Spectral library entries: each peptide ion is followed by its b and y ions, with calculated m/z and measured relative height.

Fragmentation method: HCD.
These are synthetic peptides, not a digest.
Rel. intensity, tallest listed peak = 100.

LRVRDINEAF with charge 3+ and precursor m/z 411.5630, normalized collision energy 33
picco 166.086: 73 <y1>
picco 237.123: 5 <y2>
picco 263.185: 1 <b4++>
picco 270.192: 2 <b2>
picco 320.698: 39 <b5++>
picco 377.240: 5 <b6++>
picco 434.262: 58 <b7++>
picco 498.783: 100 <b8++>
picco 534.301: 16 <b9++>
picco 640.389: 1 <b5>
picco 867.516: 2 <b7>
picco 996.559: 2 <b8>

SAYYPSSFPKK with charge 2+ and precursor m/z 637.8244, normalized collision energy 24
picco 147.113: 2 <y1>
picco 159.076: 6 <b2>
picco 322.140: 46 <b3>
picco 372.261: 6 <y3>
picco 395.727: 9 <y7++>
picco 477.258: 10 <y8++>
picco 485.203: 11 <b4>
picco 519.329: 1 <y4>
picco 558.790: 20 <y9++>
picco 582.256: 1 <b5>
picco 594.308: 4 <y10++>
picco 606.361: 1 <y5>
picco 693.393: 4 <y6>
picco 790.446: 100 <y7>
picco 903.388: 2 <b8>
picco 953.509: 26 <y8>
picco 1116.572: 11 <y9>

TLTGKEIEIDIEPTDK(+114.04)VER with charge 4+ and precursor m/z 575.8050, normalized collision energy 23
picco 175.119: 2 <y1>
picco 215.139: 25 <b2>
picco 304.162: 2 <y2>
picco 316.187: 2 <b3>
picco 323.188: 1 <y4++>
picco 403.230: 2 <y3>
picco 436.740: 4 <b8++>
picco 476.916: 4 <y11+++>
picco 479.751: 36 <y7++>
picco 544.273: 6 <y8++>
picco 550.795: 5 <b10++>
picco 600.815: 5 <y9++>
picco 630.346: 3 <b6>
picco 643.337: 1 <y15+++>
picco 645.368: 2 <y4>
picco 658.328: 20 <y10++>
picco 662.344: 7 <y16+++>
picco 696.027: 100 <y17+++>
picco 714.870: 11 <y11++>
picco 733.722: 4 <y18+++>
picco 743.430: 3 <b7>
picco 760.395: 3 <y5>
picco 779.391: 3 <y12++>
picco 861.442: 2 <y6>
picco 872.472: 9 <b8>
picco 900.455: 1 <y14++>
picco 958.495: 24 <y7>
picco 1087.538: 4 <y8>
picco 1100.583: 2 <b10>

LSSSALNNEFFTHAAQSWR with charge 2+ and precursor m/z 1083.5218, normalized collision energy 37
picco 175.119: 48 <y1>
picco 201.123: 29 <b2>
picco 288.155: 5 <b3>
picco 361.198: 28 <y2>
picco 375.187: 4 <b4>
picco 446.225: 22 <b5>
picco 448.230: 42 <y3>
picco 576.289: 37 <y4>
picco 625.807: 8 <y10++>
picco 647.326: 80 <y5>
picco 718.363: 97 <y6>
picco 804.371: 6 <y13++>
picco 855.422: 96 <y7>
picco 860.913: 4 <y14++>
picco 956.470: 100 <y8>
picco 1103.538: 79 <y9>
picco 1250.607: 79 <y10>
picco 1379.649: 35 <y11>
picco 1493.692: 37 <y12>
picco 1607.735: 44 <y13>
picco 1720.819: 18 <y14>
picco 1791.856: 4 <y15>

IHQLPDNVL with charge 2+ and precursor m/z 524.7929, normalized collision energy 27
picco 132.102: 15 <y1>
picco 231.170: 6 <y2>
picco 251.150: 8 <b2>
picco 295.176: 1 <b5++>
picco 352.690: 2 <b6++>
picco 379.209: 18 <b3>
picco 409.711: 19 <b7++>
picco 459.246: 16 <b8++>
picco 492.293: 37 <b4>
picco 557.293: 6 <y5>
picco 589.346: 1 <b5>
picco 704.373: 10 <b6>
picco 818.416: 100 <b7>
picco 917.484: 20 <b8>

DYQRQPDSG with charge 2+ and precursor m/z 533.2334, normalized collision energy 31
picco 163.071: 45 <y2>
picco 279.098: 28 <b2>
picco 346.162: 11 <b5++>
picco 375.151: 47 <y4>
picco 495.717: 11 <b8++>
picco 563.257: 36 <b4>
picco 659.311: 58 <y6>
picco 691.316: 100 <b5>
picco 787.369: 81 <y7>
picco 788.369: 36 <b6>
picco 903.396: 53 <b7>

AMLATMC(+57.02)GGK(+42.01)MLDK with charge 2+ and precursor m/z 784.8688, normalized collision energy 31
picco 147.113: 19 <y1>
picco 203.085: 100 <b2>
picco 262.140: 23 <y2>
picco 316.169: 66 <b3>
picco 375.224: 17 <y3>
picco 387.206: 9 <b4>
picco 475.725: 11 <y8++>
picco 488.254: 5 <b5>
picco 506.264: 27 <y4>
picco 627.288: 4 <y11++>
picco 676.370: 5 <y5>
picco 733.391: 16 <y6>
picco 790.413: 57 <y7>
picco 950.443: 99 <y8>
picco 1081.484: 63 <y9>
picco 1182.532: 82 <y10>
picco 1253.569: 57 <y11>
picco 1366.653: 16 <y12>